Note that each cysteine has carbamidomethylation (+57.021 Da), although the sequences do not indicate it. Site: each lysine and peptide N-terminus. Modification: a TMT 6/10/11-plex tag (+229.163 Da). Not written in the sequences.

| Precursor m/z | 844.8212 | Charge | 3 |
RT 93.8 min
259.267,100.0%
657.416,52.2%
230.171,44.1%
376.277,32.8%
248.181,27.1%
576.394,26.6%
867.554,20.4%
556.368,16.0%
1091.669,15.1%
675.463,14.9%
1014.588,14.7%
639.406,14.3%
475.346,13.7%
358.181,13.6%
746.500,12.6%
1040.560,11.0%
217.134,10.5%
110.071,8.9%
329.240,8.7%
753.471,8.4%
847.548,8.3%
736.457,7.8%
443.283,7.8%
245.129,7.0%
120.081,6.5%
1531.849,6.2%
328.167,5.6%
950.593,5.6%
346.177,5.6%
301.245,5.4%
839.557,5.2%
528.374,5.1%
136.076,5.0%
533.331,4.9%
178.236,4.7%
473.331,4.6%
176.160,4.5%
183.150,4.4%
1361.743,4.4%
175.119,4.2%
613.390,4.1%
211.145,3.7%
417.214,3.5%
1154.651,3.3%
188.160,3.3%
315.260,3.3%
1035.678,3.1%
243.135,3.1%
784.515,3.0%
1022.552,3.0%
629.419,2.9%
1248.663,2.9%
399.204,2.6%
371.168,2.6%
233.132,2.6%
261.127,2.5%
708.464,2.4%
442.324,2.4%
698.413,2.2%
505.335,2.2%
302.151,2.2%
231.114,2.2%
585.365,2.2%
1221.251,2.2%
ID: VNLTPIM(ox)IEGQPFTAVTVK
Est. probability: 0.99
Elemental formula: C110[13C]8H196N24[15N]2O32S; Monoisotopic mass: 2531.4439 Da; Source protein: Uncharacterized protein YunC (yunC, O32132); Observed mass: 2531.442 Da
Peak assignments: 120.081 is immonium F, 183.150 is internal PI-CO, 211.145 is internal PI, 217.134 is internal PF-CO, 230.171 is whole tag, 233.132 is internal IM(ox)-CO, 243.135 is internal IE, 245.129 is internal PF, 261.127 is internal IM(ox), 301.245 is a1, 328.167 is internal PFT-H2O, 329.240 is b1, 346.177 is internal PFT, 358.181 is internal PIM(ox), 376.277 is y1, 417.214 is internal PFTA, 443.283 is b2, 475.346 is y2, 528.374 is a3, 556.368 is b3, 576.394 is y3, 629.419 is a4, 639.406 is b4-H2O, 657.416 is b4, 675.463 is y4, 736.457 is b5-H2O, 746.500 is y5, 839.557 is a6, 847.548 is y6, 867.554 is b6, 950.593 is b7-CH4SO, 1014.588 is b7, 1091.669 is y8

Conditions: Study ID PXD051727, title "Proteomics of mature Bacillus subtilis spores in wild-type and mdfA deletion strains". Source species: Bacillus subtilis PY79. Conditions of this sample: strain: PY79; material: mature spores; extract: high pH reversed-phase peptide fraction; fraction: 7. Proteins were digested with trypsin. Mass spectrometer: Orbitrap Fusion.